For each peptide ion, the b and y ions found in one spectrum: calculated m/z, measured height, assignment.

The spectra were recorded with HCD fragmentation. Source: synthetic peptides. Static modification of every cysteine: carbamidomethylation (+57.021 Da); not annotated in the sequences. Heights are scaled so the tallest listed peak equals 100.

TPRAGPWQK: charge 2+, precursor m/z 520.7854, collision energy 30
147.11 68 y1
199.11 12 b2
275.17 20 y2
290.66 14 b6(2+)
355.21 8 b3
383.70 31 b7(2+)
421.74 4 y7(2+)
426.25 4 b4
447.73 21 b8(2+)
470.26 26 y8(2+)
483.27 22 b5
558.30 10 y4
580.32 8 b6
686.36 6 y6
766.40 100 b7
894.46 69 b8

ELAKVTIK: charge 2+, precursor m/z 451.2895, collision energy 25
147.11 52 y1
243.13 24 b2
260.20 10 y2
294.71 5 y5(2+)
314.17 1 b3
330.23 19 y6(2+)
361.24 19 y3
386.77 29 y7(2+)
460.31 29 y4
541.33 5 b5
588.41 23 y5
642.38 12 b6
659.45 100 y6
755.47 13 b7
772.53 6 y7

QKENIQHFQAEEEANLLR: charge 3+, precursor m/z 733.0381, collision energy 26
175.12 18 y1
288.20 6 y2
386.20 4 b3
401.29 6 y3
439.73 5 b7(2+)
487.25 3 y8(2+)
513.26 16 b8(2+)
515.33 19 y4
577.29 12 b9(2+)
586.37 39 y5
586.80 3 y10(2+)
612.81 11 b10(2+)
660.33 20 y11(2+)
677.33 11 b11(2+)
715.41 39 y6
728.86 60 y12(2+)
741.85 10 b12(2+)
792.89 26 y13(2+)
806.37 5 b13(2+)
844.45 51 y7
849.43 19 y14(2+)
906.46 28 y15(2+)
970.98 100 y16(2+)
973.49 48 y8
1044.53 63 y9
1172.59 29 y10
1319.66 15 y11

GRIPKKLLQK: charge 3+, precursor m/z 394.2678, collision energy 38
147.11 19 y1
214.13 100 b2
275.17 15 y2
276.68 1 b5(2+)
315.22 1 y5(2+)
327.21 65 b3
340.73 13 b6(2+)
379.27 1 y6(2+)
388.26 30 y3
397.27 19 b7(2+)
424.27 3 b4
427.79 1 y7(2+)
453.82 6 b8(2+)
501.34 14 y4
517.85 1 b9(2+)
552.36 38 b5
629.43 5 y5
680.46 11 b6
757.53 1 y6
793.54 3 b7